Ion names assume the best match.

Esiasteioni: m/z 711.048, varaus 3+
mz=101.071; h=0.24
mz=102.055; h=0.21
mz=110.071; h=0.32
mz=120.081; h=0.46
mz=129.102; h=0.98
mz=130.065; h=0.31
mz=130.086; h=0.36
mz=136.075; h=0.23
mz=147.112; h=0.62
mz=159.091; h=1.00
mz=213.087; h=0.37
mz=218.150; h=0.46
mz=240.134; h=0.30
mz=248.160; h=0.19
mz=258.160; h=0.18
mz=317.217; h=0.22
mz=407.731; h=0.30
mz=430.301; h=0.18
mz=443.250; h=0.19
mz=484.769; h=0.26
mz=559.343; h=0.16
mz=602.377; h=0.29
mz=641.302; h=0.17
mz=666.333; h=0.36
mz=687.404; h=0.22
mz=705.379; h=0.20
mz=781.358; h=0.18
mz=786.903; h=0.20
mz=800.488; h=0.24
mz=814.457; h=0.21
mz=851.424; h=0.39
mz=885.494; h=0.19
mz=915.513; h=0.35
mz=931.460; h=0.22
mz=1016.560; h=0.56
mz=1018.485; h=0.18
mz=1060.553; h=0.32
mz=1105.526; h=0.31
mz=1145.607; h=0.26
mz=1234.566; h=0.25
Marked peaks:
m/z 147.11: y1
m/z 218.15: y2
m/z 317.22: y3
m/z 430.30: y4
m/z 559.34: y5
m/z 687.40: y6
m/z 800.49: y7
m/z 915.51: y8
m/z 1016.56: y9
m/z 1145.61: y10
m/z 602.38: b5
m/z 814.46: b7
m/z 407.73: b7^2
m/z 885.49: b8
m/z 443.25: b8^2
m/z 666.33: b12^2
m/z 786.90: b14^2
m/z 851.42: b15^2
m/z 129.10: y1-H2O
m/z 130.09: y1-NH3
m/z 484.77: b9-H2O^2
m/z 705.38: precursor-NH3^3
m/z 213.09: int. PD
m/z 101.07: immonium Q
m/z 102.06: immonium E
m/z 120.08: immonium F
Call: LRGKFPDATETDLQELVAK
How sure: 0.99
Elemental formula: C94H155N25O31 | Monoisotopic mass: 2130.1321 Da | Explained intensity: 67% | Backbone bonds with an ion: 13 of 18 | Organism: Bos taurus

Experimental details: Species in the dataset: Homo sapiens and Mycobacterium tuberculosis H37Rv. The sample: material: exhaled breath condensate; extract: total protein, trypsin digest. Protein digestion was performed with trypsin. Mass spectrometer: Q Exactive HF-X.